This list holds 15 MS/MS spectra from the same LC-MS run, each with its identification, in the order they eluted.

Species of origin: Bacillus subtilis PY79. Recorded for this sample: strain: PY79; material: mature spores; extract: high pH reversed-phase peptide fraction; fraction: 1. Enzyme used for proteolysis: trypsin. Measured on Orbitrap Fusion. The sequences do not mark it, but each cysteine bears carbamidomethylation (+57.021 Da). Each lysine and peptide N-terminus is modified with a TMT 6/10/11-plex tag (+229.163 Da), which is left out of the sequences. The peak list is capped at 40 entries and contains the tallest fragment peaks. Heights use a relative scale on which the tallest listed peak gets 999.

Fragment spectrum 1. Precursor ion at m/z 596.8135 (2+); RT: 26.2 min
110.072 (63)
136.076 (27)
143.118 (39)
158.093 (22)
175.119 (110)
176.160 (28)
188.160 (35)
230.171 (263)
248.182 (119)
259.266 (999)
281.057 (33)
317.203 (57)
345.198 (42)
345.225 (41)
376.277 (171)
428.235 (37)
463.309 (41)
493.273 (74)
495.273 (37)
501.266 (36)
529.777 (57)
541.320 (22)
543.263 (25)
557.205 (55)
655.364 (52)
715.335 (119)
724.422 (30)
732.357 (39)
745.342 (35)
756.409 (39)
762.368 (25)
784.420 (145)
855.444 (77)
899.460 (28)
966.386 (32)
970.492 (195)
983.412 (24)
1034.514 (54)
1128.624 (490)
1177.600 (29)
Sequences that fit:
1. DM[+15.9949]LNEAVR, probable, 90%
Monoisotopic mass: 1191.6121 Da
Precursor error: +0.3 ppm
Share of listed intensity explained: 19%
Observed mass: 1191.612 Da
Order not shown by the fragments: M2-E5, A6-V7
Fragment annotation: y(1) (175.119); y(3) (345.225); b(1) (345.198); y(1)-NH3 (158.093); b(2)-CH4SO (428.235); b(3)-CH4SO (541.320); b(4)-CH4SO (655.364); b(6)-CH4SO (855.444); a(1) (317.203); whole tag (230.171)

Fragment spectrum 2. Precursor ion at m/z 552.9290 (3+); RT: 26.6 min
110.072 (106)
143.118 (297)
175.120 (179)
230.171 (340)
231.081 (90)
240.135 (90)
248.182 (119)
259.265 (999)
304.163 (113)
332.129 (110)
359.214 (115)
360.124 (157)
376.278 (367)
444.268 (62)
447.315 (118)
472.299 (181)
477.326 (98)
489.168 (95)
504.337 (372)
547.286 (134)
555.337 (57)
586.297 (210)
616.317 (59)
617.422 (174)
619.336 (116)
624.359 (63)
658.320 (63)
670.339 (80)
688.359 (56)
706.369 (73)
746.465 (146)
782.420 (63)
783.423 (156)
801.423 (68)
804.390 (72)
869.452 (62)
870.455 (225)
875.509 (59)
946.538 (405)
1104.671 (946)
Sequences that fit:
1. ELM[+15.9949]SM[+15.9949]EQGSIDR, probable, 90%
Monoisotopic mass: 1655.7698 Da
Precursor error: -2.8 ppm
Share of listed intensity explained: 19%
Observed mass: 1655.765 Da
Order not shown by the fragments: E6-Q7, G8-D11
Fragment annotation: y(1) (175.120); y(5) (547.286); y(7) (804.390); b(1) (359.214); b(2) (472.299); b(3) (619.336); b(4) (706.369); y(6)-NH3 (658.320); b(3)-CH4SO (555.337); b(4)-H2O (688.359); whole tag (230.171)

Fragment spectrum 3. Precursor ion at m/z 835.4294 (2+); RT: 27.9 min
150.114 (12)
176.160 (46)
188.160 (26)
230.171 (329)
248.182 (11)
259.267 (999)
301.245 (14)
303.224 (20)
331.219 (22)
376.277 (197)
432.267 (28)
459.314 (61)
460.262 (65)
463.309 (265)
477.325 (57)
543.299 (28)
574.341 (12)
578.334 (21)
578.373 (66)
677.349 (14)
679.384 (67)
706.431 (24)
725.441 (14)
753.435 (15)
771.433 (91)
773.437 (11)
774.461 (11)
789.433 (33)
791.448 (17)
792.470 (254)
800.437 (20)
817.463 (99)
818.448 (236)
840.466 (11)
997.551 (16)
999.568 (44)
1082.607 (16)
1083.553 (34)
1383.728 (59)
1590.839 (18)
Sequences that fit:
1. TEM[+15.9949]PISQDM[+15.9949]K, probable, 90%
Monoisotopic mass: 1668.8468 Da
Precursor error: -1.6 ppm
Share of listed intensity explained: 27%
Observed mass: 1668.844 Da
Order not shown by the fragments: M3-M9
Fragment annotation: y(1) (376.277); b(1) (331.219); b(2) (460.262); y(2)-CH4SO (459.314); y(3)-CH4SO (574.341); y(5)-CH4SO (789.433); y(7)-CH4SO (999.568); b(3)-CH4SO (543.299); b(5)-CH4SO (753.435); b(6)-CH4SO (840.466); b(8)-CH4SO (1083.553); a(1) (303.224); a(2) (432.267); whole tag (230.171)

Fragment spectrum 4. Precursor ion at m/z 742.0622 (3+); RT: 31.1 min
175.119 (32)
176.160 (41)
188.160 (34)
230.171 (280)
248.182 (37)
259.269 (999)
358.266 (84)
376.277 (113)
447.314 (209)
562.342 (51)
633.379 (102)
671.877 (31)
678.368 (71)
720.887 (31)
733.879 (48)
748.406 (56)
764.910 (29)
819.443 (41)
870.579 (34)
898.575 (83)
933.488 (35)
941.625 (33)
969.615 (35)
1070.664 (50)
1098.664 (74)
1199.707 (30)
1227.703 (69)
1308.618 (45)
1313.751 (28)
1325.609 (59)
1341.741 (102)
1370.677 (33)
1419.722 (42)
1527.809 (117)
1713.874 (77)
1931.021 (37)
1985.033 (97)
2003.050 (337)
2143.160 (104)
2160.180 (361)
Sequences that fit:
1. M[+15.9949]VKEAEENADADAK, probable, 90%
Monoisotopic mass: 2223.1661 Da
Precursor error: -0.6 ppm
Share of listed intensity explained: 37%
Observed mass: 2223.165 Da
Order not shown by the fragments: M1-E7
Fragment annotation: y(1) (376.277); y(2) (447.314); y(3) (562.342); y(4) (633.379); y(5) (748.406); y(6) (819.443); y(7) (933.488); y(1)-H2O (358.266); b(4)-CH4SO (898.575); b(5)-CH4SO (969.615); b(6)-CH4SO (1098.664); b(7)-CH4SO (1227.703); b(8)-CH4SO (1341.741); b(10)-CH4SO (1527.809); b(12)-CH4SO (1713.874); whole tag (230.171)

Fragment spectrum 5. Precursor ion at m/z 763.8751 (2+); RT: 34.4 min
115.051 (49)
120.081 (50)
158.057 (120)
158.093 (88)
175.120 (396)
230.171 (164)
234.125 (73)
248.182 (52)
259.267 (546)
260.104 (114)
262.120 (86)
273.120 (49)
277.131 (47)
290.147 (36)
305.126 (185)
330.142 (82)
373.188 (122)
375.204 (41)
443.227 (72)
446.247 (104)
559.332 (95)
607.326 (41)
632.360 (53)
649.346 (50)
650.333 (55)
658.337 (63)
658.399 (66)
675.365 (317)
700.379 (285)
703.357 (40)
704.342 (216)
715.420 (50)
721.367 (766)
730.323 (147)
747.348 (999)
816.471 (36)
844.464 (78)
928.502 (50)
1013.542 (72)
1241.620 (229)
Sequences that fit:
1. SELVGEM[+15.9949]VM[+15.9949]DR, secure, 99%
Monoisotopic mass: 1525.7319 Da
Precursor error: +2.4 ppm
Share of listed intensity explained: 19%
Observed mass: 1525.736 Da
Order not shown by the fragments: S1-E2, M7-M9
Fragment annotation: y(1) (175.120); y(2) (290.147); b(2) (446.247); b(3) (559.332); b(4) (658.399); b(5) (715.420); b(6) (844.464); y(1)-NH3 (158.093); y(2)-NH3 (273.120); a(6) (816.471); whole tag (230.171)

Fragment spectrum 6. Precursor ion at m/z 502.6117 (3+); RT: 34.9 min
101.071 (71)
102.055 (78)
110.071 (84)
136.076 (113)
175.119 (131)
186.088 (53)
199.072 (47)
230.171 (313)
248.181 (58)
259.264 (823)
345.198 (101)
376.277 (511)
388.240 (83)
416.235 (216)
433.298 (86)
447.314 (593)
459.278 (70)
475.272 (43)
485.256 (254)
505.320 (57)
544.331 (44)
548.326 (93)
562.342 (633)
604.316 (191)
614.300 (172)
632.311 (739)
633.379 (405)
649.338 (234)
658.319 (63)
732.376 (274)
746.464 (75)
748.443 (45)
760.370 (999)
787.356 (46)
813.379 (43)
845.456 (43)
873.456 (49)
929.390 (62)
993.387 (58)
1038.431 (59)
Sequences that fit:
1. DASEQLADAK, secure, 99%
Monoisotopic mass: 1504.8139 Da
Precursor error: -0.4 ppm
Share of listed intensity explained: 73%
Observed mass: 1504.813 Da
Order not shown by the fragments: S3-E4
Fragment annotation: y(1) (376.277); y(2) (447.314); y(3) (562.342); y(4) (633.379); y(5) (746.464); b(1) (345.198); b(2) (416.235); b(4) (632.311); b(5) (760.370); b(6) (873.456); y(3)-H2O (544.331); b(3)-H2O (485.256); b(4)-H2O (614.300); a(2) (388.240); a(3) (475.272); a(4) (604.316); a(5) (732.376); a(6) (845.456); imm. Q (101.071); imm. E (102.055); whole tag (230.171)

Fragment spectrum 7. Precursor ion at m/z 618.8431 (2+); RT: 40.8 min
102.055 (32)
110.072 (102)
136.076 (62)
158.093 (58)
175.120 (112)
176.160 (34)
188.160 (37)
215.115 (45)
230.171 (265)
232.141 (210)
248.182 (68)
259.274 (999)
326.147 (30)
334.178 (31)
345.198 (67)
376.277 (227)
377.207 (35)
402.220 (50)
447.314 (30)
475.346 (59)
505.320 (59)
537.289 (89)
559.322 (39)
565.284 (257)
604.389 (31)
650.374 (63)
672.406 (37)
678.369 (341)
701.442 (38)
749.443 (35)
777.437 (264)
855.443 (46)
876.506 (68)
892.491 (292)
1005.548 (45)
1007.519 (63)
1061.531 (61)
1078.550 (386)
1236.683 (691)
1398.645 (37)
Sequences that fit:
1. DGYIVVEGR, secure, 99%
Monoisotopic mass: 1235.6713 Da
Precursor error: +0.3 ppm
Share of listed intensity explained: 57%
Observed mass: 1235.672 Da
Order not shown by the fragments: none
Fragment annotation: y(1) (175.120); y(2) (232.141); y(5) (559.322); y(6) (672.406); y(8) (892.491); b(1) (345.198); b(2) (402.220); b(3) (565.284); b(4) (678.369); b(5) (777.437); b(6) (876.506); b(7) (1005.548); y(1)-NH3 (158.093); y(2)-NH3 (215.115); a(3) (537.289); a(4) (650.374); a(5) (749.443); prec (1236.683); int(GYI) (334.178); imm. E (102.055); imm. Y (136.076); whole tag (230.171)

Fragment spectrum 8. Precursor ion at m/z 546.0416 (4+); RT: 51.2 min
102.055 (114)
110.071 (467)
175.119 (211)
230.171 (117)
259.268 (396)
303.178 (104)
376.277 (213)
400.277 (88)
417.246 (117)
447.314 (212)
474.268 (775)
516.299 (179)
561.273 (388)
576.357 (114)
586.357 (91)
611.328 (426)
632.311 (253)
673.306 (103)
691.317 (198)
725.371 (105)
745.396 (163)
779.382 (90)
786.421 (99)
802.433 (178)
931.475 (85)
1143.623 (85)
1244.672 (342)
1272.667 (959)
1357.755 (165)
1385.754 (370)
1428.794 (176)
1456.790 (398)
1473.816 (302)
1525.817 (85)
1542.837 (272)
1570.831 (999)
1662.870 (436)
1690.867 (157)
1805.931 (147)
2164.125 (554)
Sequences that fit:
1. ESDAILREEIANHGLER, secure, 99%
Monoisotopic mass: 2180.1388 Da
Precursor error: -0.7 ppm
Share of listed intensity explained: 70%
Observed mass: 2180.137 Da
Order not shown by the fragments: E1-D3, L6-E8, L15-E16
Fragment annotation: y(1) (175.119); y(3) (417.246); y(4) (474.268); y(5) (611.328); y(6) (725.371); b(3) (561.273); b(4) (632.311); b(5) (745.396); b(8) (1143.623); b(9) (1272.667); b(10) (1385.754); b(11) (1456.790); b(12) (1570.831); y(7)-NH3 (779.382); y(14)-NH3++ (802.433); y(16)-NH3 (1805.931); b(13)-NH3 (1690.867); a(9) (1244.672); a(10) (1357.755); a(11) (1428.794); a(12) (1542.837); imm. E (102.055); imm. H (110.071); whole tag (230.171)

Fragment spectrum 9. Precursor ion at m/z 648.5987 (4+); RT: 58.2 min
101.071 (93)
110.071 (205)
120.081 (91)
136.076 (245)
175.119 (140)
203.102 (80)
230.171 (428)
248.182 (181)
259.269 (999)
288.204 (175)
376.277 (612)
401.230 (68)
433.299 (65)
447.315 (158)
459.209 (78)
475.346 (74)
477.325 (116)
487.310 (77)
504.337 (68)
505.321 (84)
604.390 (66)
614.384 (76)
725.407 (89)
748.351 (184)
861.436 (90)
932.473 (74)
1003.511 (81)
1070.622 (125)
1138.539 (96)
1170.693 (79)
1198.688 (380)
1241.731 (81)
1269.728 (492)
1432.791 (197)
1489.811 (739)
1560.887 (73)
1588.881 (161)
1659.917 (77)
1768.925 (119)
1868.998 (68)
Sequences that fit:
1. KPEQEQAYGVAAITDEDLR, secure, 99%
Monoisotopic mass: 2590.3644 Da
Precursor error: +0.5 ppm
Share of listed intensity explained: 54%
Observed mass: 2590.366 Da
Order not shown by the fragments: K1-E5, T14-D17
Fragment annotation: y(1) (175.119); y(2) (288.204); y(6) (748.351); y(7) (861.436); y(8) (932.473); y(9) (1003.511); b(5) (1070.622); b(6) (1198.688); b(7) (1269.728); b(8) (1432.791); b(9) (1489.811); b(10) (1588.881); b(11) (1659.917); a(6) (1170.693); a(7) (1241.731); a(10) (1560.887); int(ITDE) (459.209); imm. Q (101.071); imm. Y (136.076); whole tag (230.171)

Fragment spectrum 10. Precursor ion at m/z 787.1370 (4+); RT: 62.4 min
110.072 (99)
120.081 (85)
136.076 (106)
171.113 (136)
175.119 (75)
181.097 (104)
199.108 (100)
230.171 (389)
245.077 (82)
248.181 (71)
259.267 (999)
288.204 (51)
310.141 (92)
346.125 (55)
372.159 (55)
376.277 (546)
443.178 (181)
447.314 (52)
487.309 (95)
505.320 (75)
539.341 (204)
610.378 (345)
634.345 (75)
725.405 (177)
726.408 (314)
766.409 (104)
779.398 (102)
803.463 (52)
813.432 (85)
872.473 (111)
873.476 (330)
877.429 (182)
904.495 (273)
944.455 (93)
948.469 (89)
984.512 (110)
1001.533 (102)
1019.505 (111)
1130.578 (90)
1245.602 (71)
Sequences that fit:
1. SIGM[+15.9949]QDAAIDENGYVM[+15.9949]ATLPSNTEK, probable, 90%
Monoisotopic mass: 3144.5361 Da
Precursor error: -5.5 ppm
Share of listed intensity explained: 31%
Observed mass: 3144.519 Da
Order not shown by the fragments: S1-G3, Q5-D6, I9-L19, P20-T23
Fragment annotation: y(1) (376.277); y(2) (505.320); y(6) (904.495); b(3) (487.309); b(4) (634.345); b(6) (877.429); b(7) (948.469); b(8) (1019.505); b(6)-CH4SO (813.432); imm. Y (136.076); whole tag (230.171)

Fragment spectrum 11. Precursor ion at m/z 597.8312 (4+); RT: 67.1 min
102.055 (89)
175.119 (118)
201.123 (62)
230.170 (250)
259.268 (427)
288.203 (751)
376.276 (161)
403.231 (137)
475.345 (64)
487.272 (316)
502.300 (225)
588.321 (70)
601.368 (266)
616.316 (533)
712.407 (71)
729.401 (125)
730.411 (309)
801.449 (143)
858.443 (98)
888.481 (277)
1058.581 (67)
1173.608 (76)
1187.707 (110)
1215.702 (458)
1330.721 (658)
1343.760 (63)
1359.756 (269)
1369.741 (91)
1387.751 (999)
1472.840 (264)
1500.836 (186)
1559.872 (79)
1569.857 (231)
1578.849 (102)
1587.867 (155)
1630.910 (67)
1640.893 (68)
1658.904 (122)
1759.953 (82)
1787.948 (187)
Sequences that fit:
1. AADELEKDGISAEVVDLR, secure, 99%
Monoisotopic mass: 2387.2950 Da
Precursor error: +0.3 ppm
Share of listed intensity explained: 91%
Observed mass: 2387.296 Da
Order not shown by the fragments: A1-D3
Fragment annotation: y(1) (175.119); y(2) (288.203); y(3) (403.231); y(4) (502.300); y(5) (601.368); y(6) (730.411); y(7) (801.449); y(8) (888.481); y(10) (1058.581); y(11) (1173.608); b(3) (487.272); b(4) (616.316); b(5) (729.401); b(6) (858.443); b(7) (1215.702); b(8) (1330.721); b(9) (1387.751); b(10) (1500.836); b(11) (1587.867); b(12) (1658.904); b(13) (1787.948); y(6)-H2O (712.407); b(9)-H2O (1369.741); b(11)-H2O (1569.857); b(12)-H2O (1640.893); a(4) (588.321); a(7) (1187.707); a(9) (1359.756); a(10) (1472.840); a(11) (1559.872); a(12) (1630.910); a(13) (1759.953); int(IS) (201.123); imm. E (102.055); whole tag (230.170)

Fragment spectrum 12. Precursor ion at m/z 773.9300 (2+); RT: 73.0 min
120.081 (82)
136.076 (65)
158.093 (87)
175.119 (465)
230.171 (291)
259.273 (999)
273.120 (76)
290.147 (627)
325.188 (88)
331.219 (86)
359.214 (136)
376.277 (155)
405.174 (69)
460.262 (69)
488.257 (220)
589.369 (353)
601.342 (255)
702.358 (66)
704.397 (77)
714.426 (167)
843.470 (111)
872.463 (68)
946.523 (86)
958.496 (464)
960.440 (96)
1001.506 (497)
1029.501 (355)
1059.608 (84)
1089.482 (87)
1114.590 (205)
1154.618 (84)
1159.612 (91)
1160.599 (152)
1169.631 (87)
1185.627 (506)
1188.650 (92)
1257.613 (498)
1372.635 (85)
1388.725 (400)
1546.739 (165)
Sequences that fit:
1. EEIIEDLTISR, secure, 99%
Monoisotopic mass: 1545.8453 Da
Precursor error: +0.1 ppm
Share of listed intensity explained: 36%
Observed mass: 1545.845 Da
Order not shown by the fragments: L7-S10
Fragment annotation: y(1) (175.119); y(5) (589.369); y(6) (704.397); y(8) (946.523); y(9) (1059.608); y(10) (1188.650); b(1) (359.214); b(2) (488.257); b(3) (601.342); b(4) (714.426); b(5) (843.470); b(6) (958.496); y(1)-NH3 (158.093); b(8)-H2O (1154.618); a(1) (331.219); a(2) (460.262); whole tag (230.171)

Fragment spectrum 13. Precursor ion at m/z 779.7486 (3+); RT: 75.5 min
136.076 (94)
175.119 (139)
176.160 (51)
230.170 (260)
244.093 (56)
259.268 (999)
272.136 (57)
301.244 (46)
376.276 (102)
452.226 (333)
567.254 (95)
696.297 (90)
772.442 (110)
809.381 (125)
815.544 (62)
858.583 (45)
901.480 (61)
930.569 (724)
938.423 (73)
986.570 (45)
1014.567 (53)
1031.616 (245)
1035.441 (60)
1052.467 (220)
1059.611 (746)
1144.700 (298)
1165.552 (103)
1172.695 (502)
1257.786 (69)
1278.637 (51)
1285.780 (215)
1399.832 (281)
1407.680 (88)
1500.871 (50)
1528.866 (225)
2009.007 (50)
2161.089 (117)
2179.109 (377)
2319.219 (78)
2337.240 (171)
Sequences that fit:
1. VKEDELINEIEDYNR, secure, 99%
Monoisotopic mass: 2336.2266 Da
Precursor error: -1.1 ppm
Share of listed intensity explained: 73%
Observed mass: 2336.224 Da
Order not shown by the fragments: K2-E3, Y13-N14
Fragment annotation: y(1) (175.119); y(3) (452.226); y(4) (567.254); y(5) (696.297); y(6) (809.381); y(7) (938.423); y(8) (1052.467); y(9) (1165.552); y(10) (1278.637); y(11) (1407.680); y(14) (2009.007); b(3) (815.544); b(4) (930.569); b(5) (1059.611); b(6) (1172.695); b(7) (1285.780); b(8) (1399.832); b(9) (1528.866); y(2)-NH3 (272.136); y(8)-NH3 (1035.441); a(1) (301.244); a(5) (1031.616); a(6) (1144.700); a(7) (1257.786); a(9) (1500.871); prec (2337.240); int(NE) (244.093); imm. Y (136.076); whole tag (230.170)

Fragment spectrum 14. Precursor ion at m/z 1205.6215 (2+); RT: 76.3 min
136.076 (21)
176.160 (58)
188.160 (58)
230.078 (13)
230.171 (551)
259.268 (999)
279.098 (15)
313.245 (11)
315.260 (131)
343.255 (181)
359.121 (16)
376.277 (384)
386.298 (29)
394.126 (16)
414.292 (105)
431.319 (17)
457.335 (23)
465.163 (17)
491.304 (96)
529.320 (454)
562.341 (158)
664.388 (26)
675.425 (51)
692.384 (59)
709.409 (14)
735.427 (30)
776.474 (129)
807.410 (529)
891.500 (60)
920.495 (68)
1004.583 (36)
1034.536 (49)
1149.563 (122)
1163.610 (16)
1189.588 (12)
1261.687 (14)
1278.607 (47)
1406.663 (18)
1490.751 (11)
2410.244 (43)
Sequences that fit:
1. LADYDINDEQLDTIADK, secure, 99%
Monoisotopic mass: 2409.2317 Da
Precursor error: -1.3 ppm
Share of listed intensity explained: 74%
Observed mass: 2409.228 Da
Order not shown by the fragments: none
Fragment annotation: y(1) (376.277); y(2) (491.304); y(3) (562.341); y(4) (675.425); y(5) (776.474); y(6) (891.500); y(7) (1004.583); y(9) (1261.687); y(11) (1490.751); b(1) (343.255); b(2) (414.292); b(3) (529.320); b(4) (692.384); b(5) (807.410); b(6) (920.495); b(7) (1034.536); b(8) (1149.563); b(9) (1278.607); b(10) (1406.663); a(1) (315.260); a(2) (386.298); a(4) (664.388); prec (2410.244); int(ND) (230.078); int(DY) (279.098); int(NDE) (359.121); int(DYD) (394.126); int(ADYD) (465.163); imm. Y (136.076); whole tag (230.171)

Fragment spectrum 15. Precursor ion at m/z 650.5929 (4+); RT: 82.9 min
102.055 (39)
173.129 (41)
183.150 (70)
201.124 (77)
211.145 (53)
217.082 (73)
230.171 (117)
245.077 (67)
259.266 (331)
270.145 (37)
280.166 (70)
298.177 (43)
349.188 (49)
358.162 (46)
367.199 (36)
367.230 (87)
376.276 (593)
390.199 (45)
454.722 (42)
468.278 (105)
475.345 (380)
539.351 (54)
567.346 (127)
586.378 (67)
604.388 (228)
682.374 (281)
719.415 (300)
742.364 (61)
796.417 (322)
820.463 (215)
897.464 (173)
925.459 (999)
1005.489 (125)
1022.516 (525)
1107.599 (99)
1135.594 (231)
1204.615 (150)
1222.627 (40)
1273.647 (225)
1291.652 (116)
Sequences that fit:
1. HTVDNEPLSSLEDLTDEVK, secure, 99%
Monoisotopic mass: 2598.3430 Da
Precursor error: -0.2 ppm
Share of listed intensity explained: 89%
Observed mass: 2598.342 Da
Order not shown by the fragments: S10-L14
Fragment annotation: y(1) (376.276); y(2) (475.345); y(3) (604.388); y(4) (719.415); y(5) (820.463); b(1) (367.230); b(2) (468.278); b(3) (567.346); b(4) (682.374); b(5) (796.417); b(6) (925.459); b(7) (1022.516); b(8) (1135.594); b(9) (1222.627); y(3)-H2O (586.378); b(5)-NH3++ (390.199); b(6)-NH3++ (454.722); b(7)-NH3 (1005.489); b(9)-H2O (1204.615); b(10)-H2O (1291.652); a(3) (539.351); a(6) (897.464); a(8) (1107.599); int(TV-CO) (173.129); int(PL-CO) (183.150); int(TV) (201.124); int(PL) (211.145); int(TD) (217.082); int(ED) (245.077); int(PLS-H2O) (280.166); int(PLS) (298.177); int(LED) (358.162); imm. E (102.055); whole tag (230.171)